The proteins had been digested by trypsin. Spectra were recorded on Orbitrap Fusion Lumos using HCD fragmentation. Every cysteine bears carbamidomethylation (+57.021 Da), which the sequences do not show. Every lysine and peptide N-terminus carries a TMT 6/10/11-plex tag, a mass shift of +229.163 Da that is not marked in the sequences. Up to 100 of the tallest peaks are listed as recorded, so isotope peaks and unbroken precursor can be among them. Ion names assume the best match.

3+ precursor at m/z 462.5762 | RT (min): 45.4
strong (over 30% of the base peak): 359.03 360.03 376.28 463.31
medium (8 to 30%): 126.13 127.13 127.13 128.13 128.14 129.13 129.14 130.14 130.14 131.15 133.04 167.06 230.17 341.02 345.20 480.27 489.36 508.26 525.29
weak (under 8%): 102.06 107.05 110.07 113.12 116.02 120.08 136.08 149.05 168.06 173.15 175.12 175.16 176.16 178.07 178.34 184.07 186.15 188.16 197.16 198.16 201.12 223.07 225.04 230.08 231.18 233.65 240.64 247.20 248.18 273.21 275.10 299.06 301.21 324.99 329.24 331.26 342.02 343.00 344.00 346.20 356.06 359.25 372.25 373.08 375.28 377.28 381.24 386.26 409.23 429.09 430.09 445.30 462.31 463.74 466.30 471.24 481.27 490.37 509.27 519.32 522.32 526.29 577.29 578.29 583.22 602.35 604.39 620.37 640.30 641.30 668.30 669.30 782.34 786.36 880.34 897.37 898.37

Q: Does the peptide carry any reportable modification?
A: Modifications to report: none.

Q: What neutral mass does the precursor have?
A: Using (m/z − 1.00728) × 3, the mass is 1384.707 Da.

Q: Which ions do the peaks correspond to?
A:
376.28 y1+ +K
489.36 y2+ +L
604.39 y3+ +D
345.20 b1+ +D
508.26 b2+ +Y
668.30 b3+ +C
782.34 b4+ +N
897.37 b5+ +D
359.25 y1-NH3+
880.34 b5-NH3+
480.27 a2+
640.30 a3+
133.04 C(cam) immonium
136.08 Y immonium
230.17 cleaved tag
126.13 reporter ion
127.13 reporter ion
127.13 reporter ion
128.13 reporter ion
128.14 reporter ion
129.13 reporter ion
129.14 reporter ion
130.14 reporter ion
130.14 reporter ion
131.15 reporter ion
231.18 cleaved tag isotope
346.20 b1+ isotope
377.28 y1+ isotope
481.27 a2+ isotope
490.37 y2+ isotope
509.27 b2+ isotope
641.30 a3+ isotope
669.30 b3+ isotope
898.37 b5+ isotope

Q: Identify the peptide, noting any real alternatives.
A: DYCNDLK (99%)

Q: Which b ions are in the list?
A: b1, b2, b3, b4 and b5.

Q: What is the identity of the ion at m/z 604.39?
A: What appears at m/z 604.39 is y3+, namely the last 3 residues (DLK), charge 1+.

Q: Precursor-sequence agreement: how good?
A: Taking 462.5760 as the calculated m/z, the error equals +0.4 ppm.